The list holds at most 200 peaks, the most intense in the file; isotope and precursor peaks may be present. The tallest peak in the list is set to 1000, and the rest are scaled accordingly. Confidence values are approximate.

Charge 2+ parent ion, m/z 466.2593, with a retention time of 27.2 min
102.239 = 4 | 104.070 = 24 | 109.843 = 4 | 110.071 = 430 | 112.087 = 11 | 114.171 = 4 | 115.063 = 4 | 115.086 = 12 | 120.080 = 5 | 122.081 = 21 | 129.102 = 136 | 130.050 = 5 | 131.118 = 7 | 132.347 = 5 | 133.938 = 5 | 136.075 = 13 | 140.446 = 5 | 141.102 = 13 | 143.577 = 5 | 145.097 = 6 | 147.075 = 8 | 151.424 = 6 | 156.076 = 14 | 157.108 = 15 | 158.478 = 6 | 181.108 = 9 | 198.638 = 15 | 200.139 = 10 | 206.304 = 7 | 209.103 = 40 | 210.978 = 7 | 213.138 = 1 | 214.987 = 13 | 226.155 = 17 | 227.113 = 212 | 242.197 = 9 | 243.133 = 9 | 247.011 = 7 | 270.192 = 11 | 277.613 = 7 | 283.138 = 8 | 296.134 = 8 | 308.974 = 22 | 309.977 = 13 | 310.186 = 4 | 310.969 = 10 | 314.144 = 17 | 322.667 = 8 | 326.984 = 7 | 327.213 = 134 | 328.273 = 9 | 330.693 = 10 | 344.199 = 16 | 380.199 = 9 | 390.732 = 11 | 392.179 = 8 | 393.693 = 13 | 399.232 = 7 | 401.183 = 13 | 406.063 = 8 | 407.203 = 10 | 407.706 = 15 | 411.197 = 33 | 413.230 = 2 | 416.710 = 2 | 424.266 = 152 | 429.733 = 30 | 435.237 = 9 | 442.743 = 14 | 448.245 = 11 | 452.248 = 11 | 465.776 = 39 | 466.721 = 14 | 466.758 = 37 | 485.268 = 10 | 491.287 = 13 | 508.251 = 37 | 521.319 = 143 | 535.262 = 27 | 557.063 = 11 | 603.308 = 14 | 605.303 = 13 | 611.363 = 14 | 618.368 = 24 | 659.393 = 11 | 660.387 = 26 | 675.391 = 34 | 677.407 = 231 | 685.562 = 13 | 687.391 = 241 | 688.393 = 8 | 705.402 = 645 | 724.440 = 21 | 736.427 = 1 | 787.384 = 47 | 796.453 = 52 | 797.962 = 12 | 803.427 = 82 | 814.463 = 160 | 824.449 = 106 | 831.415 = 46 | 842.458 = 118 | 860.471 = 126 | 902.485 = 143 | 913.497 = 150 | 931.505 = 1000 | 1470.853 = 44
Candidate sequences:
#1 RLGPPPSHA (prob. 0.99)
Modified residues: none | Formula: C41H66N14O11 | Calculated mass: 930.5035 Da | Mass error: +0.5 ppm | Explained intensity: 69% | Cleavages seen: 7 of 8 | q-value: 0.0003 | From protein: PWWP domain-containing DNA repair factor 3A (PWWP3A, Q2TAK8) | Protein positions: 344-352 | Measured neutral mass: 930.504 Da | Stretches of unproven order: R1-L2
Annotation: p = 931.51, b7 = 705.40, imm. H = 110.07, b7-H2O = 687.39, a7 = 677.41, y2 = 227.11, a8 = 814.46, b4 = 424.27, b5 = 521.32, b3 = 327.21, b8 = 842.46, b8-H2O = 824.45, y2-H2O = 209.10, y5 = 508.25, y4 = 411.20, b6 = 618.37, y3 = 314.14, b7-H2O++ = 344.20, y6 = 605.30, b2 = 270.19, imm. R-NH3 = 112.09, a2 = 242.20, b7-H2O isotope = 688.39, y3-H2O = 296.13, b3-NH3 = 310.19

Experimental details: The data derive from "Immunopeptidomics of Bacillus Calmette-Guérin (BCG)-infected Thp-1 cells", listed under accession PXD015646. Take into account that no protease digestion was applied to these peptides. MS instrument: Orbitrap Fusion Lumos.